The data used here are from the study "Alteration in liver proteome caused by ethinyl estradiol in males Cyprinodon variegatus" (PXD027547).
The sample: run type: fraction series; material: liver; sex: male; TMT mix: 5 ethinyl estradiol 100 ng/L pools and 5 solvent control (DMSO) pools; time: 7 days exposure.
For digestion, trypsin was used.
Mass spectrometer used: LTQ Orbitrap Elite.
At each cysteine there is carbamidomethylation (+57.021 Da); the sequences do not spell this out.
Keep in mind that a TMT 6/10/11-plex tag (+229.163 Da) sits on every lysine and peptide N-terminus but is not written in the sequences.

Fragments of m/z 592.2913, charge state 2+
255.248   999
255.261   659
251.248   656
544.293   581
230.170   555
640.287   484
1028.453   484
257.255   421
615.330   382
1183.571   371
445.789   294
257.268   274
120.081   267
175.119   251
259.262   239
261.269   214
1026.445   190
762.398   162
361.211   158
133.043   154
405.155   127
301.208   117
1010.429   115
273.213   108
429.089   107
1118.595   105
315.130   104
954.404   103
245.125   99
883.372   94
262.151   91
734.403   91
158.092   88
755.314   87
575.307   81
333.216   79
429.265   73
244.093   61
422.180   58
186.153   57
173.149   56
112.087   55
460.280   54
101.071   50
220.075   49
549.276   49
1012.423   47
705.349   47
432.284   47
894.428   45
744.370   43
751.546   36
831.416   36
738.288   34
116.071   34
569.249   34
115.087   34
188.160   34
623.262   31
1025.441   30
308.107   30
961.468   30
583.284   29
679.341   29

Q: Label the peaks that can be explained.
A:
175.119: y1 +R
262.151: y2 +S
422.180: y3 +C
569.249: y4 +F
640.287: y5 +A
755.314: y6 +D
883.372: y7 +Q
301.208: b1 +A
429.265: b2 +Q
544.293: b3 +D
615.330: b4 +A
762.398: b5 +F
158.092: y1-NH3
245.125: y2-NH3
405.155: y3-NH3
623.262: y5-NH3
738.288: y6-NH3
273.213: a1
734.403: a5
583.284: precursor-H2O++
1183.571: precursor
315.130: QDA internal
101.071: imm Q
112.087: imm R-NH3
120.081: imm F
133.043: imm C(cam)
230.170: intact tag

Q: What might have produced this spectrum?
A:
#1 AQDAFCSR, 99%

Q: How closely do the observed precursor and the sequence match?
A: The calculated m/z comes out at 592.2900, for an error of +2.2 ppm.